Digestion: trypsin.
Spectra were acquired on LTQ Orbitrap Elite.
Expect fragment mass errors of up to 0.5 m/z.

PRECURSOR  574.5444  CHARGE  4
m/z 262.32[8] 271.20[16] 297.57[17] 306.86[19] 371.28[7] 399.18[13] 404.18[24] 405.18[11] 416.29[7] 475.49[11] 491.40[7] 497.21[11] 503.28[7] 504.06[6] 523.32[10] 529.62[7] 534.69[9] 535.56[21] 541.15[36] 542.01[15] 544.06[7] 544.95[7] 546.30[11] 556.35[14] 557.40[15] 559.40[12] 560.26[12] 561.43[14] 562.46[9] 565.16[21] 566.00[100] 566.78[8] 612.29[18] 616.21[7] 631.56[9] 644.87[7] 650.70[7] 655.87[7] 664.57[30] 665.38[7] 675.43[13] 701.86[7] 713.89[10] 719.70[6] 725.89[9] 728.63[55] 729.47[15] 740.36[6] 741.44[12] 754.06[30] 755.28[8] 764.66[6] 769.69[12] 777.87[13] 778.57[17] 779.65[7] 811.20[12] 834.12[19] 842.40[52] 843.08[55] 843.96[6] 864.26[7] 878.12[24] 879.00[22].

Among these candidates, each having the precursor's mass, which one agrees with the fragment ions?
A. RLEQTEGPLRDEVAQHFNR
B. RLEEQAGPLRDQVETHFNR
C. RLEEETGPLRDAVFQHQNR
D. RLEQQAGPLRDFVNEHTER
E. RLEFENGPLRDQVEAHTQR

RLEFENGPLRDQVEAHTQR, listed as E. Matched b and y ions per candidate: 7 for A, 6 for B, 4 for C, 9 for D and 22 for E.

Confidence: 0.99
Fragment assignments:
y3 404.18
y4 541.15
y4++ 271.20
y5 612.29
y5++ 306.86
y6 741.44
y13++ 754.06
y14++ 811.20
y18+++ 713.89
b3 399.18
b4 546.30
b5 675.43
b11++ 664.57
b12++ 728.63
b13++ 777.87
b14++ 842.40
b15++ 878.12
y4-H2O 523.32
y4 isotope 542.01